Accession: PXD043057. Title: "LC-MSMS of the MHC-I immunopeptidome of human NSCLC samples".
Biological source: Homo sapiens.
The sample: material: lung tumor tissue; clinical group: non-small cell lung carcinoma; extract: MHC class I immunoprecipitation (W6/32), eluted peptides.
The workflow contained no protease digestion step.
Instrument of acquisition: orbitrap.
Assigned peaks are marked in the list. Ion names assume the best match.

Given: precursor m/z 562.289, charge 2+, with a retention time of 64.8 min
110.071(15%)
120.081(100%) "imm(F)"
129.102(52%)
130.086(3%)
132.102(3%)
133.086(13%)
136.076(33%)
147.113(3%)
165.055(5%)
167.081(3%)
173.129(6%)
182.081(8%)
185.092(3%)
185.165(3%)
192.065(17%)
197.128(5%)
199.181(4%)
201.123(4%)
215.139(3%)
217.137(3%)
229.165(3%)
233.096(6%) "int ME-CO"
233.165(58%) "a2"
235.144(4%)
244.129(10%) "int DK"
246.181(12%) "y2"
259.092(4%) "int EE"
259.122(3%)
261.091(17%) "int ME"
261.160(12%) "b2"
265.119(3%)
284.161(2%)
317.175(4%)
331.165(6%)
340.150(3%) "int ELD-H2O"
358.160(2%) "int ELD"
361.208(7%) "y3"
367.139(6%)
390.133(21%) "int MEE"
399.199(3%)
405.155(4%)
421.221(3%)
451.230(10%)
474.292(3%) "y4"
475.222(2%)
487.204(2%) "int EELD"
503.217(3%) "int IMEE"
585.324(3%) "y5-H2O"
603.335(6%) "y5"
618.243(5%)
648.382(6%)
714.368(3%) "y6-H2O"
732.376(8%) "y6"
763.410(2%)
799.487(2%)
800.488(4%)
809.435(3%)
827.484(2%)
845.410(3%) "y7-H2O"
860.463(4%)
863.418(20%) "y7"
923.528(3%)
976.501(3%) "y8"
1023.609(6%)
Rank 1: FIMEELDKV
ID confidence: confident, 99%
PTMs: none
Calculated monoisotopic mass: 1122.5631 Da
Protein: Pannexin-1 (PANX1, Q96RD7)
Position in protein: 141-149
Taxon: Homo sapiens